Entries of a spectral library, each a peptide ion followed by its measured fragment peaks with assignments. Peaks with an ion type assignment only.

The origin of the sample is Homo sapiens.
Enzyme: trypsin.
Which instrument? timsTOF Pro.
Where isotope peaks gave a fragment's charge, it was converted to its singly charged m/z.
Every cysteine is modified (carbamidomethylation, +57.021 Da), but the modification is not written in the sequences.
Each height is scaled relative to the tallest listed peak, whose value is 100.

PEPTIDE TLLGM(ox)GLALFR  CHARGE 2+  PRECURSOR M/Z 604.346
385.251	9	b4
506.307	41	y4
619.394	12	y5
676.415	60	y6
816.470	50	y8-CH4SO
823.453	33	y7
880.476	100	y8
993.558	39	y9
994.556	39	y9 isotope
Confidence: 0.99

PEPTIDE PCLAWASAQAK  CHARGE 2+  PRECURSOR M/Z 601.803
258.088	10	b2
329.176	13	y3-NH3
371.174	29	b3
442.209	19	b4
504.278	17	y5
575.314	36	y6
628.293	7	b5
699.326	10	b6
761.395	44	y7
832.432	44	y8
945.515	47	y9
1105.551	13	y10
1202.596	100	precursor
Confidence: 0.99